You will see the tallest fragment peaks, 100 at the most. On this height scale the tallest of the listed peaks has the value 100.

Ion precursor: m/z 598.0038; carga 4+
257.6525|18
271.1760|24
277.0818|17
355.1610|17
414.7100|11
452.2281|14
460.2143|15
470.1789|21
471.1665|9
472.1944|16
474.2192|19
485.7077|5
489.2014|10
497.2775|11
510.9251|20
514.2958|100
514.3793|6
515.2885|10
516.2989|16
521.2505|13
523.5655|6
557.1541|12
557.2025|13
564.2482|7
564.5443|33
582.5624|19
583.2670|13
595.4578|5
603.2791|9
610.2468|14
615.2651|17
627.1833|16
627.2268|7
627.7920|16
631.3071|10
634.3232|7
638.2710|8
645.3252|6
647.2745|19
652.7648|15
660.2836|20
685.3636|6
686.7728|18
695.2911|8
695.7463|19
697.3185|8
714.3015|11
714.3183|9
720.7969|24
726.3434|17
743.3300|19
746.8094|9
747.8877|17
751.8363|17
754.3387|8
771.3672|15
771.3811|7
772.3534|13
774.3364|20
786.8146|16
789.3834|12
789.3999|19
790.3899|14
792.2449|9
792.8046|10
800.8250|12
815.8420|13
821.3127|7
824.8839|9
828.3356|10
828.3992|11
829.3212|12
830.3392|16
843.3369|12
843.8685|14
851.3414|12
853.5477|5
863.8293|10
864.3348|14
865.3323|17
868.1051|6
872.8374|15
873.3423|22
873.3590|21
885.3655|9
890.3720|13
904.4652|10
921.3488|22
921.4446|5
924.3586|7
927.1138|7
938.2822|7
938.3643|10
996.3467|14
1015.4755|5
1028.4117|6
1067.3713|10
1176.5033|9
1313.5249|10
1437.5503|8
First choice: DKEDPQEM[Oxidation]PHS[Phospho]PLGSMPEIR
Chance of being right: 0.90
Formula: C96H154N27O38PS2
Mass error: -11.1 ppm
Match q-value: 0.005
Order taken from the database: D1-E7, M8-S11, P12-L13, P17-R20
What each peak is:
- 514.2958: y4
- 271.1760: y2-NH3
- 873.3423: b15++ M+1
- 470.1789: b4-H2O
- 774.3364: y13++
- 695.7463: b11++
- 789.3999: y7
- 257.6525: y4++
- 751.8363: b13-H3PO4++
- 355.1610: b3-H2O
- 830.3392: y14-NH3++
- 872.8374: b15++
- 864.3348: b15-NH3++
- 772.3534: y7-NH3
- 800.8250: b13++
- 829.3212: b14++
- 497.2775: y4-NH3
- 863.8293: b15-H2O++
- 938.3643: b16++
- 471.1665: b4-NH3
- 695.2911: b6-H2O
- 771.3811: y7-H2O
- 645.3252: y5

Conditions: Sample origin: Homo sapiens. Proteins were proteolysed with trypsin. Instrument of acquisition: autoflex.